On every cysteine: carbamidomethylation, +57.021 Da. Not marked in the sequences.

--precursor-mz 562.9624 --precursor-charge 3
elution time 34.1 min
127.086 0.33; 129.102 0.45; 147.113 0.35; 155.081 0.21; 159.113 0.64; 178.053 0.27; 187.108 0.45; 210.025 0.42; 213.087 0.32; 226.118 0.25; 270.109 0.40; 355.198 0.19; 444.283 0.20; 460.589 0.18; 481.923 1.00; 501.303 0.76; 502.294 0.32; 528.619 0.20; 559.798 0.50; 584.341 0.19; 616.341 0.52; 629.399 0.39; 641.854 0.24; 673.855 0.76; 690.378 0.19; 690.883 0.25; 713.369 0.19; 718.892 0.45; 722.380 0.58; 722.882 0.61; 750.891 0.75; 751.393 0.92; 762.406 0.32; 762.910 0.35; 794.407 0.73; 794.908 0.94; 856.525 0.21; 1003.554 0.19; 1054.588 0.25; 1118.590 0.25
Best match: VSGPDLDM[Oxidation]NLKGPSLK
Estimated probability: 99%
Formula: C72H123N19O25S | Precursor mass error: -0.3 ppm | Intensity explained: 92% | Bond coverage: 12 of 15 | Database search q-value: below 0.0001 | Taxon: Mus musculus | Measured neutral mass: 1685.865 Da | Residues whose order the peaks leave open: N9-L10, P13-L15
Peak labels:
- 127.086: int(GP-28)
- 129.102: y1-18
- 147.113: y1
- 155.081: int(GP)
- 159.113: a2
- 187.108: b2
- 213.087: int(PD)
- 226.118: b3-18
- 270.109: int(GPD)
- 355.198: int(GPSL)
- 444.283: y4
- 481.923: y13^3+
- 501.303: y5
- 559.798: y10^2+
- 584.341: y11-64^2+
- 616.341: y11^2+
- 629.399: y6
- 641.854: y12-64^2+
- 673.855: y12^2+
- 690.378: y13-64^2+
- 690.883: y13-64^2+ iso1
- 713.369: y13-18^2+
- 718.892: y14-64^2+
- 722.380: y13^2+
- 722.882: y13^2+ iso1
- 750.891: y14^2+
- 751.393: y14^2+ iso1
- 762.406: y15-64^2+
- 762.910: y15-64^2+ iso1
- 794.407: y15^2+
- 794.908: y15^2+ iso1
- 856.525: y8
- 1003.554: y9
- 1054.588: y10-64
- 1118.590: y10

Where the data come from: Sampled organism(s): Mus musculus. Sample details: material: keratinocytes; genotype: Cre-inducible TurboID-MAP3K1 transgenic. The digesting enzyme was trypsin. Mass spectrometer: Orbitrap Eclipse. Fragmentation method: HCD.